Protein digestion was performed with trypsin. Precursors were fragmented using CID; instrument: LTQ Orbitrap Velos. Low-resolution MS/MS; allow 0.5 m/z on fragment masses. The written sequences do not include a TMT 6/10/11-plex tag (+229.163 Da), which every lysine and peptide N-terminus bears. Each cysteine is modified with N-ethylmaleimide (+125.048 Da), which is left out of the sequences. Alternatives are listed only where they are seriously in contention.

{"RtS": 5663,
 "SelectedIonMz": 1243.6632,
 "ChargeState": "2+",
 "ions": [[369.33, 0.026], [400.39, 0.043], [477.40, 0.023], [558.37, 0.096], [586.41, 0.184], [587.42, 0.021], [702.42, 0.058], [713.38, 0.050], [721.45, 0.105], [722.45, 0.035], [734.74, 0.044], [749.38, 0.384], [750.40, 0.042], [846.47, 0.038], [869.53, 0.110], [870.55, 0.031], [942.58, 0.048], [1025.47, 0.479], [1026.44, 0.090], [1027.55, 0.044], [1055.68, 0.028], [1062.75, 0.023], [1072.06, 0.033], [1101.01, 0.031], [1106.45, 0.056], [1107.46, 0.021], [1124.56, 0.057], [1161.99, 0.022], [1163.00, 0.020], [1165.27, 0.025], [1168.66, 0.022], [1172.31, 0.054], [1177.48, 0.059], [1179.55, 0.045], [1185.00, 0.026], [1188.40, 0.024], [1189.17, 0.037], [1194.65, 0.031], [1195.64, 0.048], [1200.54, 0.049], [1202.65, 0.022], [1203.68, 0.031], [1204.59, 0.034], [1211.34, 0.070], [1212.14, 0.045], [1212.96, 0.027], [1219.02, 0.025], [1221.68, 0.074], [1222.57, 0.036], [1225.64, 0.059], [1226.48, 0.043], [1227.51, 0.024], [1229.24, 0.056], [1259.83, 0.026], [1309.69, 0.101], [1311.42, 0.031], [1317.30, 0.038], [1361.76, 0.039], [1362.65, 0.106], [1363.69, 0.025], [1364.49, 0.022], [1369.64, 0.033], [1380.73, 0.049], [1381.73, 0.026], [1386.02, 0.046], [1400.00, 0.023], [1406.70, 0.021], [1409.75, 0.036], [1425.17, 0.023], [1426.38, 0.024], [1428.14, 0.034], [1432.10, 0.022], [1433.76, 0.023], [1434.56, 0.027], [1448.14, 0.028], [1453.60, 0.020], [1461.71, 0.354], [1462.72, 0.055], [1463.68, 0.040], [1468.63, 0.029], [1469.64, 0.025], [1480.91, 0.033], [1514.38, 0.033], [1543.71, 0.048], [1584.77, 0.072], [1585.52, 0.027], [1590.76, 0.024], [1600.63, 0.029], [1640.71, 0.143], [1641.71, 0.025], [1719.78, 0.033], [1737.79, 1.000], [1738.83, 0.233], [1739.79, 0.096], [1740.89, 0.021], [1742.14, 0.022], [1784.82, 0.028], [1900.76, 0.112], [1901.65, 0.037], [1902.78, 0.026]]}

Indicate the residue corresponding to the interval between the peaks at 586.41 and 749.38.
It works out to 162.97, which fits tyrosine (Y) (residue mass 163.06).

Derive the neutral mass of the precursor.
M = (m/z − 1.00728) × 2 = 2485.312 Da.

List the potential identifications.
{"LGWYPPYAANVPPEAYVPPR": 0.99}

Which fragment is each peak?
mz,ion
369.33,y3 +PPR
702.42,y6 +AYV
1025.47,y9 +PPE
1124.56,y10 +V
1309.69,y12 +AN
1380.73,y13 +A
1543.71,y14 +Y
1640.71,y15 +P
1737.79,y16 +P
869.53,y16++
1900.76,y17 +Y
400.39,b2 +LG
586.41,b3 +W
749.38,b4 +Y
846.47,b5 +P
1177.48,b8 +PYA
1362.65,b10 +AN
1461.71,b11 +V
1784.82,b14 +PPE
1719.78,y16-H2O
558.37,a3
721.45,a4
587.42,b3 isotope
750.40,b4 isotope
1026.44,y9 isotope
1381.73,y13 isotope
1462.72,b11 isotope
1641.71,y15 isotope
1738.83,y16 isotope
1901.65,y17 isotope